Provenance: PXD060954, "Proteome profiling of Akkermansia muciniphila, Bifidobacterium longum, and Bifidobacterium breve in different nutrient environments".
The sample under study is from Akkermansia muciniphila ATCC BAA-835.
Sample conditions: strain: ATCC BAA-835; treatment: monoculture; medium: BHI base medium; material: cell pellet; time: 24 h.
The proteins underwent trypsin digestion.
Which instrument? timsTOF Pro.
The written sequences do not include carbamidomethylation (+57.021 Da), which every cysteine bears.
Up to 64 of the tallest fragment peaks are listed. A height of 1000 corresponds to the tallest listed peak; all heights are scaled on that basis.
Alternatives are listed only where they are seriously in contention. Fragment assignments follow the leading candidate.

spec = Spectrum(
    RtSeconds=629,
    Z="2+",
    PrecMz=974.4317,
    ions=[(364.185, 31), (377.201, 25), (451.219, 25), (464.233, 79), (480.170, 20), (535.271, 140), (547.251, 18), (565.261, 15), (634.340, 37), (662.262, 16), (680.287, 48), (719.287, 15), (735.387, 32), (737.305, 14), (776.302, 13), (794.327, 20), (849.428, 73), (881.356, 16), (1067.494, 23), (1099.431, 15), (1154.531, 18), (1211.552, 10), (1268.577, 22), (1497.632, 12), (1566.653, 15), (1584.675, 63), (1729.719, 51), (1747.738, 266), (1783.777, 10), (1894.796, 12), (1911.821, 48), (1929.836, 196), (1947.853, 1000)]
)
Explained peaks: 377.20 [y3 +TEK] | 464.23 [y4 +S] | 535.27 [y5 +A] | 634.34 [y6 +V] | 735.39 [y7 +T] | 849.43 [y8 +N] | 1067.49 [y9 +W[+31.9898]] | 1154.53 [y10 +S] | 1211.55 [y11 +G] | 1268.58 [y12 +G] | 1497.63 [y14 +ND] | 1584.68 [y15 +S] | 1747.74 [y16 +Y] | 364.19 [b3 +TVY] | 451.22 [b4 +S] | 565.26 [b5 +N] | 680.29 [b6 +D] | 737.31 [b7 +G] | 794.33 [b8 +G] | 881.36 [b9 +S] | 1099.43 [b10 +W[+31.9898]] | 1566.65 [y15-H2O] | 1729.72 [y16-H2O] | 547.25 [b5-H2O] | 1947.85 [precursor] | 480.17 [internal YSND]
Hits: {"TVYSNDGGSW[+31.9898]NTVASTEK": 0.90}
Elemental formula: C81H122N22O34; Mass error: -0.3 ppm; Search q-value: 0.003; Protein match: Outer membrane autotransporter barrel domain protein (Amuc_0687, B2UPY9); Species: Akkermansia muciniphila; Order not shown by the fragments: T1-V2, T16-K18